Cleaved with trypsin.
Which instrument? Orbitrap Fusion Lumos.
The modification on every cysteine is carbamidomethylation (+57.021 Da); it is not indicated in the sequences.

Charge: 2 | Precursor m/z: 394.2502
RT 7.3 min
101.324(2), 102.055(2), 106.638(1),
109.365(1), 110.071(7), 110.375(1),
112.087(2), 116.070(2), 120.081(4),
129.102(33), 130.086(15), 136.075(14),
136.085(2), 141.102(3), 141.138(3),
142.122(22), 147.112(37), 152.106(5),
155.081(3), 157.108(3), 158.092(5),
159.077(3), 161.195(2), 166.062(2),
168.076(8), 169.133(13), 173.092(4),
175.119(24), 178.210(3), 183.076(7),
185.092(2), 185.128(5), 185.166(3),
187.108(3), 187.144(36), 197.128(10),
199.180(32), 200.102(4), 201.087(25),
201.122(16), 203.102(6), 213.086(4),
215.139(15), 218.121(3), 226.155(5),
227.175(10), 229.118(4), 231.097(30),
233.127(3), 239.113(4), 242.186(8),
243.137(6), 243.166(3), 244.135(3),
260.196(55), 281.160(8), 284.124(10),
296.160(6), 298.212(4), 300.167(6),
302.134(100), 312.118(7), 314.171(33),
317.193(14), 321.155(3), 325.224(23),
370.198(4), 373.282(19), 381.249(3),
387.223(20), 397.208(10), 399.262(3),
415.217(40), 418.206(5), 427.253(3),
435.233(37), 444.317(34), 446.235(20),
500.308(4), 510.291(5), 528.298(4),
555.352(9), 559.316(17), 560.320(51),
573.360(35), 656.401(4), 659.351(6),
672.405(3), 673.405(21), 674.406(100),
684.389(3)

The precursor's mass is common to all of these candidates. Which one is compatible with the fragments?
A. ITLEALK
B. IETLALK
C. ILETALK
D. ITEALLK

D
Number of matched b and y ions: 6 for A, 6 for B, 6 for C and 9 for D.

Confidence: probable, 90%
Could also be: ITEALIK - unlikely, 10%
Matched peaks for the first candidate: 102.055 immonium E; 129.102 y1-H2O; 130.086 y1-NH3; 147.112 y1; 187.144 a2; 197.128 b2-H2O; 215.139 b2; 242.186 y2-H2O; 260.196 y2; 284.124 internal TEA-H2O; 296.160 internal EAL-H2O; 298.212 internal ALL; 302.134 internal TEA; 314.171 internal EAL; 373.282 y3; 387.223 a4; 397.208 b4-H2O; 415.217 b4; 427.253 internal EALL; 444.317 y4; 500.308 a5; 510.291 b5-H2O; 528.298 b5; 555.352 y5-H2O; 573.360 y5; 656.401 y6-H2O; 674.406 y6